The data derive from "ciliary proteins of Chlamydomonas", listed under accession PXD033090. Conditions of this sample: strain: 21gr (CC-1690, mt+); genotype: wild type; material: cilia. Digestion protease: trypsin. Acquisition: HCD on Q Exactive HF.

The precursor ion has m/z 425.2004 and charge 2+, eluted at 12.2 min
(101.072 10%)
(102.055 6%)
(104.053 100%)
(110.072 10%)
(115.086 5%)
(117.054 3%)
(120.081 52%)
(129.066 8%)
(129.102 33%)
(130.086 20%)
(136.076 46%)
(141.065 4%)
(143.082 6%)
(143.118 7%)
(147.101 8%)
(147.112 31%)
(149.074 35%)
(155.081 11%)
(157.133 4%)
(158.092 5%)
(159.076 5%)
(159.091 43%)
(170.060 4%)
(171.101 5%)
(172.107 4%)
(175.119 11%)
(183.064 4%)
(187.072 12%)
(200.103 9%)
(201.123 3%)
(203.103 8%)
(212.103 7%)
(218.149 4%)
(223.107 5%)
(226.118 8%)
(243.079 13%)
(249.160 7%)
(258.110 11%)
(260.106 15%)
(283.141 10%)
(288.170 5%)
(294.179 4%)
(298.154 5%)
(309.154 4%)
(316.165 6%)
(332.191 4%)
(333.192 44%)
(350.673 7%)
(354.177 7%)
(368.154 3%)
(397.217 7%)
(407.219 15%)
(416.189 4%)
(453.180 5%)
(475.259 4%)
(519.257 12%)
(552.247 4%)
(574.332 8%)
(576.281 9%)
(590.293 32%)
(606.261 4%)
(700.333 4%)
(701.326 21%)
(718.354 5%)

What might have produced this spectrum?
MQAGEWK
Posterior probability: 0.99

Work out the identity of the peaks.
imm Q = 101.07; imm E = 102.06; imm M = 104.05; internal-AG = 129.07; y1-H2O = 129.10; y1-NH3 = 130.09; y1 = 147.11; internal-GE-CO = 159.08; imm W = 159.09; internal-QA-CO = 172.11; internal-GE = 187.07; internal-QA = 200.10; b2-NH3 = 243.08; internal-AGE = 258.11; b2 = 260.11; y2-NH3 = 316.17; y2 = 333.19; y6-H2O++ = 350.67; y4 = 519.26; y5 = 590.29; y6-NH3 = 701.33; y6 = 718.35

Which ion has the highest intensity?
m/z 104.053 represents imm M, namely the immonium ion of methionine.

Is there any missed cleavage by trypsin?
Count: 0.

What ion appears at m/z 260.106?
Identity of m/z 260.106: b2 - the first 2 residues (MQ), charge 1+.